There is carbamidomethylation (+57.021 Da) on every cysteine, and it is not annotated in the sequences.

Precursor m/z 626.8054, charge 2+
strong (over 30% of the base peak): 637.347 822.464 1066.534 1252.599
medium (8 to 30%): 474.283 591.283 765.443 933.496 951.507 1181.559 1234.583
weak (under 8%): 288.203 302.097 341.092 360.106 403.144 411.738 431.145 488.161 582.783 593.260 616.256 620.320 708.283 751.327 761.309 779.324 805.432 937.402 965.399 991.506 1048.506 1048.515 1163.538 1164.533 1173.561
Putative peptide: ADDEGKYWLR
Estimated confidence: secure
Not ruled out: -
PTMs: none | Molecular formula: C56H81N15O18 | Share of listed intensity explained: 95% | Protein: T9SS C-terminal target domain-containing protein (D1632_04965, A0A3M7LFJ5) | Location: 585-594 | Peptide ends: one end was not made by the enzyme | Residues the ladder does not order: L9-R10
Peak assignments: 1252.60 precursor, 822.46 y6, 637.35 y4, 1066.53 y8, 1181.56 y9, 951.51 y7, 474.28 y3, 765.44 y5, 591.28 y9^2+, 933.50 y7-H2O, 302.10 b3, 779.32 b7, 1164.53 y9-NH3, 288.20 y2, 411.74 y6^2+, 761.31 b7-H2O, 431.15 b4, 360.11 internal DDE, 403.14 a4, 488.16 b5, 1163.54 y9-H2O, 620.32 y4-NH3, 965.40 b8, 751.33 a7, 616.26 b6, 805.43 y6-NH3, 1048.52 y8-H2O, 937.40 a8

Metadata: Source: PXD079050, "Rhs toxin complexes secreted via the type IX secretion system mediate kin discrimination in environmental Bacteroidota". Sample source (organism): Chryseobacterium nematophagum. Sample details: material: culture supernatant (secreted proteins); genotype: wild type; time: overnight culture; extract: TCA precipitation. Proteins were cut into peptides with trypsin. Acquisition instrument: timsTOF HT.